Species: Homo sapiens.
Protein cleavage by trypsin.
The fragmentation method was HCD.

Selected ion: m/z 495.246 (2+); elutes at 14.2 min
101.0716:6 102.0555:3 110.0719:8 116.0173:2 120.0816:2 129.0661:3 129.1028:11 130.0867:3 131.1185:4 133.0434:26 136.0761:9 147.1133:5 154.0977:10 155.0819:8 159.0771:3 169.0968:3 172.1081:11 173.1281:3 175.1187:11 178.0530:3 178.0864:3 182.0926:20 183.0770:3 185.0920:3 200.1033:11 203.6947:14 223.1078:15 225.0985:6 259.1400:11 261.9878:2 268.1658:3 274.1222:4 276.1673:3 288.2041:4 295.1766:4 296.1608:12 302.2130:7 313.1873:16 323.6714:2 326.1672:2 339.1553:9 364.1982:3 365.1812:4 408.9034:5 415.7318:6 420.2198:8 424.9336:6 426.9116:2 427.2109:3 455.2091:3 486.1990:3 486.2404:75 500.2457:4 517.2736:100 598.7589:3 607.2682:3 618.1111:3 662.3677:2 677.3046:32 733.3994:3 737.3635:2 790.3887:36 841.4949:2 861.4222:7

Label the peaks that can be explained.
* 101.0716 = a1+
* 133.0434 = imm C(cam)
* 155.0819 = internal-PG
* 172.1081 = a2+
* 175.1187 = y1+
* 182.0926 = b2-H2O+
* 183.0770 = b2-NH3+
* 200.1033 = b2+
* 259.1400 = y5++
* 274.1222 = internal-LC(cam)
* 276.1673 = y2+
* 295.1766 = b3-H2O+
* 296.1608 = b3-NH3+
* 313.1873 = b3+
* 339.1553 = y6++
* 420.2198 = y4+
* 455.2091 = b4-H2O+
* 486.2404 = precursor-H2O++
* 500.2457 = y5-NH3+
* 517.2736 = y5+
* 677.3046 = y6+
* 790.3887 = y7+
* 861.4222 = y8+

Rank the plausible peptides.
QALC(cam)PGSTR (confident, 99%)